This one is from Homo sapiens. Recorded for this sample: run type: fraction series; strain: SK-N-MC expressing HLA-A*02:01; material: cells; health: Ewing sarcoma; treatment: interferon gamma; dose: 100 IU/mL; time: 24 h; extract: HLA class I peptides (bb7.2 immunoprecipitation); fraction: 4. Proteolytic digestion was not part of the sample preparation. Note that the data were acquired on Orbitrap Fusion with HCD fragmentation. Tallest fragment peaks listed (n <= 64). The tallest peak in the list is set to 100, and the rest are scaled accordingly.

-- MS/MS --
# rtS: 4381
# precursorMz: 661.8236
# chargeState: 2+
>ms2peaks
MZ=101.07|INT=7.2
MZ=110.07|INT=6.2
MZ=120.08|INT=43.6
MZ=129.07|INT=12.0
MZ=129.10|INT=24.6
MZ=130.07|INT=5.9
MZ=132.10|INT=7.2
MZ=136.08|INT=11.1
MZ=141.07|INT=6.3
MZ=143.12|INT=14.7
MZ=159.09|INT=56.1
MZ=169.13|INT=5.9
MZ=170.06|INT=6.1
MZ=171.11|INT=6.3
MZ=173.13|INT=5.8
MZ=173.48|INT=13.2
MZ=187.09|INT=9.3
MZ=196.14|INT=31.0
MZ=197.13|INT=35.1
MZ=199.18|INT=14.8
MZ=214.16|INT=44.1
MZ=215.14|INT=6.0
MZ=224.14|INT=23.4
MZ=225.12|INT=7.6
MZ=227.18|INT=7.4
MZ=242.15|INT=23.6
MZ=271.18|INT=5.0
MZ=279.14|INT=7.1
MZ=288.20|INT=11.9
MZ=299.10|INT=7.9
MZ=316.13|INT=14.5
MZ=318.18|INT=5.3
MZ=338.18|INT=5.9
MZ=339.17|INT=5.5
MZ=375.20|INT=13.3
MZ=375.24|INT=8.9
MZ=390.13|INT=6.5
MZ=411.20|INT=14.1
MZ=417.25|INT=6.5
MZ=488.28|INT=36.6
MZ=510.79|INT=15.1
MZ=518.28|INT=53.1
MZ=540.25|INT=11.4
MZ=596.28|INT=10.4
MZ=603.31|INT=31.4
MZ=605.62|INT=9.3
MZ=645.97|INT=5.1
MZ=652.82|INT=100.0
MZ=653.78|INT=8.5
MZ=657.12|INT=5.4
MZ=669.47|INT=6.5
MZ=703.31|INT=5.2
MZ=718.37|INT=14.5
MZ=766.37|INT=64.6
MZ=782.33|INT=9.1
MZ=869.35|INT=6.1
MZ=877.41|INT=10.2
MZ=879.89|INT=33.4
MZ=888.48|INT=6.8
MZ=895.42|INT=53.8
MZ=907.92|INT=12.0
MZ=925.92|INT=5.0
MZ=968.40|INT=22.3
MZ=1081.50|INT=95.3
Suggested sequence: QLWEYDAERL - 0.99
PTMs: none
Theoretical neutral mass: 1321.6303 Da
Error: +1.8 ppm
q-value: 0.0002
Organism: Homo sapiens
Measured neutral mass: 1321.633 Da
Order not fixed by the main ion series: Q1-L2
Peak annotations:
101.07 a1
132.10 y1
136.08 immonium Y
159.09 immonium W
214.16 a2
224.14 b2-H2O
225.12 b2-NH3
242.15 b2
271.18 y2-NH3
288.20 y2
316.13 int(WE)
411.20 b3-NH3
417.25 y3
488.28 y4
540.25 b4-NH3
596.28 b9^2
603.31 y5
652.82 p-H2O^2
703.31 b5-NH3
766.37 y6
877.41 y7-H2O
895.42 y7
1081.50 y8